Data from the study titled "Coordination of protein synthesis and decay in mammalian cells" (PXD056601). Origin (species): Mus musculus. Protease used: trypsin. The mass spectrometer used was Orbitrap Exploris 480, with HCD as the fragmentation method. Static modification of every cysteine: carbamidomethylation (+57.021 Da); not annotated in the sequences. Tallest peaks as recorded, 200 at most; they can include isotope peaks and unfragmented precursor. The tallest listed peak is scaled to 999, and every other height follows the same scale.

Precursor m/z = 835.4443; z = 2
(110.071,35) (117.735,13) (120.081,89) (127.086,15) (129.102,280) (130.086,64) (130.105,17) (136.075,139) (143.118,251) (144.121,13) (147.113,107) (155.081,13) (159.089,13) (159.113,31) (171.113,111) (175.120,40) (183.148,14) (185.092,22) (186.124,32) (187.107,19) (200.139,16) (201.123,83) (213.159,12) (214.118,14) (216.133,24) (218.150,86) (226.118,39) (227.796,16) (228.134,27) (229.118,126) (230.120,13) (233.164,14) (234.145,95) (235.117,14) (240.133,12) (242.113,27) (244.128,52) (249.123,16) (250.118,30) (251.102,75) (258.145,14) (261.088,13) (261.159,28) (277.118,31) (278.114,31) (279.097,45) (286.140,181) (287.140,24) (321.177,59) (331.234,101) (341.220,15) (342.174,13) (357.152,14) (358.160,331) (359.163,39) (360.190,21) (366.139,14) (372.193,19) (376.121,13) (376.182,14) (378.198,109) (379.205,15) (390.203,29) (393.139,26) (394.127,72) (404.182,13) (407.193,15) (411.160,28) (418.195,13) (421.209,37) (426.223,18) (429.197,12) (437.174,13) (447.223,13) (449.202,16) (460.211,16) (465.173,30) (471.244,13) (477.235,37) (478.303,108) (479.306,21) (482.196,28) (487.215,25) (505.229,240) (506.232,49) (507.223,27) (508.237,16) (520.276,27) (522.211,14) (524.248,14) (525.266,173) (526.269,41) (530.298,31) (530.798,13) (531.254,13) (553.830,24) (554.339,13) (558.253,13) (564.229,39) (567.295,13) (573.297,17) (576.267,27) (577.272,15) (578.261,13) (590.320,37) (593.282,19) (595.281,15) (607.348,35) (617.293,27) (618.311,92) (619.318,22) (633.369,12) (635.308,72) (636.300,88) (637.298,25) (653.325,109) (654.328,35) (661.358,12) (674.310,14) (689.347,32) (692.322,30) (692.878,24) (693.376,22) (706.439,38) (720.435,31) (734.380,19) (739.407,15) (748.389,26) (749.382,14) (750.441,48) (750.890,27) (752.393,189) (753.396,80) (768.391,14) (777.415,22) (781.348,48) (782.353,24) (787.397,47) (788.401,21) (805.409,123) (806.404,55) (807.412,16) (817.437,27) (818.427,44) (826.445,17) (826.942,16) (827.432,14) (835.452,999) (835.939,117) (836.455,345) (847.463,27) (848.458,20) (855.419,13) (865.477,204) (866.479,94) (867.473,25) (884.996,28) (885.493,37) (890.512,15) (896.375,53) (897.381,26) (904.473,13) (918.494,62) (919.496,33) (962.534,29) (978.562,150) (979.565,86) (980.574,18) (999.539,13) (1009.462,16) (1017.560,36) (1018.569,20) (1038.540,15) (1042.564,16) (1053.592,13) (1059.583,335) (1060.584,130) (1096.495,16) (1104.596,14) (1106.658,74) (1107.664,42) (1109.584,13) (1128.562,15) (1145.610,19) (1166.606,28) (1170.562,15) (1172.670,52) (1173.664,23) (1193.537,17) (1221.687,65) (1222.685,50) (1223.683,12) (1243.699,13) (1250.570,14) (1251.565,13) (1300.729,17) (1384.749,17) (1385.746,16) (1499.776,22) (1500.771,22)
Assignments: 147.113 [y1 +K]; 234.145 [y2 +S]; 321.177 [y3 +S]; 378.198 [y4 +G]; 525.266 [y5 +F]; 653.325 [y6 +Q]; 752.393 [y7 +V]; 865.477 [y8 +I]; 978.562 [y9 +L]; 1106.658 [y10 +K]; 553.830 [y10++]; 1221.687 [y11 +D]; 1384.749 [y12 +Y]; 692.878 [y12++]; 1499.776 [y13 +D]; 171.113 [b2 +GI]; 286.140 [b3 +D]; 449.202 [b4 +Y]; 564.229 [b5 +D]; 692.322 [b6 +K]; 805.409 [b7 +L]; 918.494 [b8 +I]; 1017.560 [b9 +V]; 1145.610 [b10 +Q]; 129.102 [y1-H2O]; 130.086 [y1-NH3]; 216.133 [y2-H2O]; 360.190 [y4-H2O]; 508.237 [y5-NH3]; 636.300 [y6-NH3]; 734.380 [y7-H2O]; 847.463 [y8-H2O]; 674.310 [b6-H2O]; 787.397 [b7-H2O]; 143.118 [a2]; 258.145 [a3]; 421.209 [a4]; 777.415 [a7]; 826.445 [p-H2O++]; 200.139 [internal-VQ-CO]; 201.123 [internal-ID-CO]; 213.159 [internal-IV]; 228.134 [internal-VQ]; 229.118 [internal-ID]; 244.128 [internal-DK]; 251.102 [internal-DY-CO]; 279.097 [internal-DY]; 341.220 [internal-IVQ]; 394.127 [internal-DYD]; 407.193 [internal-YDK]; 520.276 [internal-YDKL]; 120.081 [imm F]; 136.075 [imm Y]; 130.105 [y1-H2O isotope]; 144.121 [a2 isotope]; 230.120 [internal-ID isotope]; 287.140 [b3 isotope]; 379.205 [y4 isotope]; 526.269 [y5 isotope]; 637.298 [y6-NH3 isotope]; 654.328 [y6 isotope]; 693.376 [y12++ isotope]; 753.396 [y7 isotope]; 788.401 [b7-H2O isotope]; 826.942 [p-H2O++ isotope]; 866.479 [y8 isotope]; 919.496 [b8 isotope]; 979.565 [y9 isotope]; 980.574 [y9 2nd isotope]; 1018.569 [b9 isotope]; 1107.664 [y10 isotope]; 1222.685 [y11 isotope]; 1223.683 [y11 2nd isotope]; 1385.746 [y12 isotope]; 1500.771 [y13 isotope]
Peptide candidates:
1. GIDYDKLIVQFGSSK - 99%
Error: +1.1 ppm | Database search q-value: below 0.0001 | Protein: Tryptophan--tRNA ligase, cytoplasmic (Wars1, P32921) | Location: 101-115 | Measured neutral mass: 1668.874 Da
Another precursor seems to contribute: AANNGALPPDLSYIVR [z=2] - 175.120 [y1]; 962.534 [y8]; 1059.583 [y9]; 1172.670 [y10]; 1243.699 [y11]; 1300.729 [y12]